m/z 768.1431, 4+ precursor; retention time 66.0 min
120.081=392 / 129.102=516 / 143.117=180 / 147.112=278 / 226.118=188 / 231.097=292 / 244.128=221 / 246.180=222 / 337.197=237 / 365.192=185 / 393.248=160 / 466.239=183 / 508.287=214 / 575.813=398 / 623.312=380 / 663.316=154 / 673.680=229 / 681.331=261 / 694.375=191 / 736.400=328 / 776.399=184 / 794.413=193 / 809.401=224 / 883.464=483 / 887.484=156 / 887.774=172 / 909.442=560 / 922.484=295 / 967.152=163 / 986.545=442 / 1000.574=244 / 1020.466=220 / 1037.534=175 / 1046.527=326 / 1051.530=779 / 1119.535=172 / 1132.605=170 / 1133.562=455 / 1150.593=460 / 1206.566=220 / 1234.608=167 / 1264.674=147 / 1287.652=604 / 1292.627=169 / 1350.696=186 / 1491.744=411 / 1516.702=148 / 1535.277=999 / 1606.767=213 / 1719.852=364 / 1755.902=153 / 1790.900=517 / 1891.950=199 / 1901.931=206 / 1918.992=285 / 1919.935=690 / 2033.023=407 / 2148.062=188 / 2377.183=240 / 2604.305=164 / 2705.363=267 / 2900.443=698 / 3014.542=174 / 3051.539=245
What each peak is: [(147.112, "y1"), (246.180, "y2"), (393.248, "y3"), (694.375, "y6"), (809.401, "y7"), (922.484, "y8"), (1051.530, "y9"), (1150.593, "y10"), (1287.652, "y11"), (1491.744, "y13"), (1606.767, "y14"), (1719.852, "y15"), (1790.900, "y16"), (2033.023, "y18"), (2604.305, "y24"), (2705.363, "y25"), (967.152, "y27³⁺"), (365.192, "b4"), (466.239, "b5"), (681.331, "b8"), (794.413, "b9"), (909.442, "b10"), (1037.534, "b11"), (575.813, "b12²⁺"), (1350.696, "b14"), (673.680, "b20³⁺"), (2148.062, "b21"), (129.102, "y1-H2O"), (1133.562, "y10-NH3"), (663.316, "b8-H2O"), (776.399, "b9-H2O"), (1132.605, "b12-H2O"), (1901.931, "b19-H2O"), (143.117, "a2"), (337.197, "a4"), (1535.277, "precursor²⁺"), (244.128, "int(DK)"), (120.081, "immonium F")]
Best match: GLGHTGGTIDKLEAIDGFHVEIDEATFVK
How sure: 0.99
Elemental formula: C137H213N35O45
Precursor mass error: -0.7 ppm
Backbone bonds with an ion: 21 of 28
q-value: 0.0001
Organism: Staphylococcus aureus
Order not fixed by the main ion series: G1-L2, G3-H4, G6-T8, G17-F18, E24-T26

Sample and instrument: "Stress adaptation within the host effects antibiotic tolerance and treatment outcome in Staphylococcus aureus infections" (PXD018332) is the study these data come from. The sample derives from Staphylococcus aureus. Digestion: trypsin. MS/MS acquired on Q Exactive.